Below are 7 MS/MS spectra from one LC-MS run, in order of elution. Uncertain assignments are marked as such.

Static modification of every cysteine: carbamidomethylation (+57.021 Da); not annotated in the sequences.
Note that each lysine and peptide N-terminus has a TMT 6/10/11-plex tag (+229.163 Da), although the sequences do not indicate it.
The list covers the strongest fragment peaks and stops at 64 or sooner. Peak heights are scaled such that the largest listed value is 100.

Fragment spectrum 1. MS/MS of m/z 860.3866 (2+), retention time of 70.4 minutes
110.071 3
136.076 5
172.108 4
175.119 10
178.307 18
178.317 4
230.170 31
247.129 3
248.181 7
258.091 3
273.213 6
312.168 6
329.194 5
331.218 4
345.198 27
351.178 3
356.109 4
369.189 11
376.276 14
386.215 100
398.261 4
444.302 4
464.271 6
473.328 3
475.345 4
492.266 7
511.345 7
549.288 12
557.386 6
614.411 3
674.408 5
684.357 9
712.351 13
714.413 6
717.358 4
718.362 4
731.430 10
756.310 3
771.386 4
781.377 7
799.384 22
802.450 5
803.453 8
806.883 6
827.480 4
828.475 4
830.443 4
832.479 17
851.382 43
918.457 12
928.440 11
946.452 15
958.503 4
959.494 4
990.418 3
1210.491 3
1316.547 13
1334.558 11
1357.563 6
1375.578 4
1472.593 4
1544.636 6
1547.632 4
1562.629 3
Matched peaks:
m/z 136.076: immonium Y
m/z 175.119: y1
m/z 230.170: intact tag
m/z 312.168: y3-NH3
m/z 329.194: y3
m/z 345.198: b1
m/z 369.189: y4-NH3
m/z 386.215: y4
m/z 464.271: a2
m/z 492.266: b2
m/z 549.288: b3
m/z 684.357: a4
m/z 712.351: b4
m/z 756.310: y7-H2O
m/z 771.386: a5
m/z 781.377: b5-H2O
m/z 799.384: b5
m/z 851.382: p-H2O²⁺
m/z 918.457: a6
m/z 928.440: b6-H2O
m/z 946.452: b6
m/z 990.418: y9-H2O
m/z 1210.491: y11-H2O
m/z 1316.547: b9-H2O
m/z 1334.558: b9
m/z 1357.563: y12-H2O
m/z 1375.578: y12
Possible sequences:
1. DFGYSFP(ox)CDGPGR (confidence 75%)
2. other (confidence 25%)

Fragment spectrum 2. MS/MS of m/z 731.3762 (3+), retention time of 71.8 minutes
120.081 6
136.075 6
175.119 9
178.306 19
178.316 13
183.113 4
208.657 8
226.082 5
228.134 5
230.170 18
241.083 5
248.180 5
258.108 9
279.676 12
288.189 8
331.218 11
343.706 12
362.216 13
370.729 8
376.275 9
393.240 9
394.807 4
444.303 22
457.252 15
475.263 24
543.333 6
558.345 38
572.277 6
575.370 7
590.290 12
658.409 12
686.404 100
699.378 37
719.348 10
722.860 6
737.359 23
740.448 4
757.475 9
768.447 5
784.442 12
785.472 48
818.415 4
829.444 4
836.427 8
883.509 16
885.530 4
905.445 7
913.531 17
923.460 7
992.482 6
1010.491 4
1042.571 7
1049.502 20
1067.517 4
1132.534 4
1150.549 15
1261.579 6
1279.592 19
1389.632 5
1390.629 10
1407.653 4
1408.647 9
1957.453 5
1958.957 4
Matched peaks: none
Possible sequences: no peptide assigned

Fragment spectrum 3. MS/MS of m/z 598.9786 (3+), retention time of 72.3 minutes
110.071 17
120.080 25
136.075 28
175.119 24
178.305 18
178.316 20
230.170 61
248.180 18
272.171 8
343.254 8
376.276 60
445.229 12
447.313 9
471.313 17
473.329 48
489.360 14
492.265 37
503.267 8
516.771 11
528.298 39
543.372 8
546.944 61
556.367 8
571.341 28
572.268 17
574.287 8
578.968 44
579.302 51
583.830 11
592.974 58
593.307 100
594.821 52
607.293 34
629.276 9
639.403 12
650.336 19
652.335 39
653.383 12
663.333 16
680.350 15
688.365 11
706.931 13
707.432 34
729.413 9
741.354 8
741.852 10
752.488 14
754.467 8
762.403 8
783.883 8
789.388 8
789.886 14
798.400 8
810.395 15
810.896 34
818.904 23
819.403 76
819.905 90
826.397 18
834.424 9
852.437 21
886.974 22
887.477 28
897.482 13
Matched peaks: none
Possible sequences: unidentified

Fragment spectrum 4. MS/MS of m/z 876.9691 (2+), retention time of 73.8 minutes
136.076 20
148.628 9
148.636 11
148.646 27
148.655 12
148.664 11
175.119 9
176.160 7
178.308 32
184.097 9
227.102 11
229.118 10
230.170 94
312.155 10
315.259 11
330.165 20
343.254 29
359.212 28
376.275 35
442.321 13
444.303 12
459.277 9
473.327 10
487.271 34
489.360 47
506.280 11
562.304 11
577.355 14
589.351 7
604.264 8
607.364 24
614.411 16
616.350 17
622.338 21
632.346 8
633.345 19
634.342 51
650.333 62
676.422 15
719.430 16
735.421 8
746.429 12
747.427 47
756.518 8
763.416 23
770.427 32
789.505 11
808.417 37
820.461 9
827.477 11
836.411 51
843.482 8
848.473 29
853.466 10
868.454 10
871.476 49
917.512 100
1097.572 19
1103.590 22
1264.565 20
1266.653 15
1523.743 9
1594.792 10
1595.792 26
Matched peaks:
m/z 136.076: immonium Y
m/z 230.170: intact tag
m/z 359.212: b1
m/z 376.275: y1
m/z 459.277: a2
m/z 487.271: b2
m/z 489.360: y2
m/z 622.338: a3
m/z 650.333: b3
m/z 808.417: a4
m/z 820.461: y5
m/z 836.411: b4
m/z 868.454: p-NH3²⁺
m/z 917.512: y6
m/z 1103.590: y7
m/z 1264.565: b8
m/z 1266.653: y8
Possible sequences:
1. EQYWPSEN(deam)LK (confidence 98%)
Error: +5.7 ppm
Share of listed intensity explained: 44%
Organism: Arabidopsis thaliana

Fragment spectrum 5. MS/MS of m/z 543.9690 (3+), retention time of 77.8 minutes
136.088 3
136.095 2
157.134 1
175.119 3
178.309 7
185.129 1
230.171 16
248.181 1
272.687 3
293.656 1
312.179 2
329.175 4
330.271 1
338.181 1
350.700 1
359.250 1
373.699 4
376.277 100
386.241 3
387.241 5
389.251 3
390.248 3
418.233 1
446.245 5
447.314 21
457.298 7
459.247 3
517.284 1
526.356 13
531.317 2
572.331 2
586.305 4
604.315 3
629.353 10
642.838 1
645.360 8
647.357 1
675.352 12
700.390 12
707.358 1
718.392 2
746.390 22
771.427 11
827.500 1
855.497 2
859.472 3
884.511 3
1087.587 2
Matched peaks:
m/z 175.119: y1
m/z 230.171: intact tag
m/z 312.179: y2
m/z 350.700: y6²⁺
m/z 446.245: b2
m/z 459.247: y3
m/z 517.284: b3
m/z 572.331: y4
m/z 586.305: b4-H2O
m/z 604.315: b4
m/z 629.353: y5
m/z 647.357: a5
m/z 675.352: b5
m/z 700.390: y6
m/z 718.392: a6
m/z 746.390: b6
m/z 771.427: y7
m/z 859.472: b7
m/z 884.511: y8
Possible sequences:
1. TN(deam)ASAALAAGIFHR (confidence 98%)
Error: +0.9 ppm
Share of listed intensity explained: 36%

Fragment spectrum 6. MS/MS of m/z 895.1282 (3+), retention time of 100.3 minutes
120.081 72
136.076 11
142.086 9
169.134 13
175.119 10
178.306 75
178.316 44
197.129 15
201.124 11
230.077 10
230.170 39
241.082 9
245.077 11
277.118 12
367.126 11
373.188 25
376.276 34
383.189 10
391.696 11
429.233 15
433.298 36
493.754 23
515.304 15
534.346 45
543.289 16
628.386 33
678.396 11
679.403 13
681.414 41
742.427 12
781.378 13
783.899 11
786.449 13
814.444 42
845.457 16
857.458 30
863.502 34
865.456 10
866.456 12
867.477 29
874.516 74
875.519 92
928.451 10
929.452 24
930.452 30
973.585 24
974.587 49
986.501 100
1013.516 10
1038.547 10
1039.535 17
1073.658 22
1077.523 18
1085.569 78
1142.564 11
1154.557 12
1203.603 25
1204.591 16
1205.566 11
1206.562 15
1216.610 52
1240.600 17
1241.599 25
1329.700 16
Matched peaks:
m/z 120.081: immonium F
m/z 230.077: GN(deam)G internal
m/z 230.170: intact tag
m/z 376.276: y1
m/z 429.233: LLSD internal
m/z 433.298: y2
m/z 515.304: b3
m/z 534.346: y3
m/z 628.386: b4
m/z 681.414: y4
m/z 742.427: b5
m/z 857.458: b6
m/z 867.477: y6
m/z 986.501: b7
m/z 1039.535: y8
m/z 1085.569: b8
m/z 1154.557: y9
m/z 1216.610: b9
m/z 1329.700: b10
Possible sequences:
1. DLGINDEVMLLSDGN(deam)GEFTGK (confidence 75%)
2. DLGINDEVMLLSDGNGEFTGK with an M+1 precursor (confidence 20%)
Organism: Arabidopsis thaliana

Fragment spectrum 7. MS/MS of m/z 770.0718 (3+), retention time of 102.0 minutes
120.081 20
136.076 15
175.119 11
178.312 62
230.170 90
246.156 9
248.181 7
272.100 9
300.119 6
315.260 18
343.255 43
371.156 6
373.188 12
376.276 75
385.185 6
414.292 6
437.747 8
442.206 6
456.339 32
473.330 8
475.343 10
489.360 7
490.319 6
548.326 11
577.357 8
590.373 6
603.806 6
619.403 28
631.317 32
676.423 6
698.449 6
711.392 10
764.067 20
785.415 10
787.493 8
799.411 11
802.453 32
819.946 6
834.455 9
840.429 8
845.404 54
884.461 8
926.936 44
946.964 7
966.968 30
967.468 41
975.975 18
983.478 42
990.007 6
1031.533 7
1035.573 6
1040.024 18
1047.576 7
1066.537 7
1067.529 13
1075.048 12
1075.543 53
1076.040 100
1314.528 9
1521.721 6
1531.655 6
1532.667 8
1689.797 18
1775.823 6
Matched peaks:
m/z 136.076: immonium Y
m/z 230.170: intact tag
m/z 246.156: y2²⁺
m/z 315.260: a1
m/z 343.255: b1
m/z 376.276: y1
m/z 456.339: b2
m/z 548.326: y3
m/z 619.403: b3
m/z 631.317: y9²⁺
m/z 698.449: b4-H2O
m/z 711.392: y4
m/z 764.067: p-H2O³⁺
m/z 787.493: b5
m/z 845.404: y13²⁺
m/z 926.936: y14²⁺
m/z 983.478: y15²⁺
m/z 1047.576: b7
m/z 1521.721: y11
m/z 1689.797: y13
Possible sequences:
1. LIYPAMEALSQEYGDK, carrying a sodium ion in place of a proton (+21.982 Da) at an undetermined site (confidence 90%)

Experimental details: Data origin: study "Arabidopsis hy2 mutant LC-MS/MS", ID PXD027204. This sample is of Arabidopsis thaliana origin. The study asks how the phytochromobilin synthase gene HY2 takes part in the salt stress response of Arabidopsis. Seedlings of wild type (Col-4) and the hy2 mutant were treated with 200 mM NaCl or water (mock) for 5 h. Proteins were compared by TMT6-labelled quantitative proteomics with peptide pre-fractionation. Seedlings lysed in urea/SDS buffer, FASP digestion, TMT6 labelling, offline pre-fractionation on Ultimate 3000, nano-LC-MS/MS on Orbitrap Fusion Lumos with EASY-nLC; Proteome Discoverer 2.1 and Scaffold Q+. Recorded for this sample: strain: Col-4; material: seedlings; genotype: wild type; medium: half-strength Murashige and Skoog, 1% sucrose, agar; fraction: 5. The protease here was trypsin. Instrument: Orbitrap Fusion Lumos; fragmentation: HCD.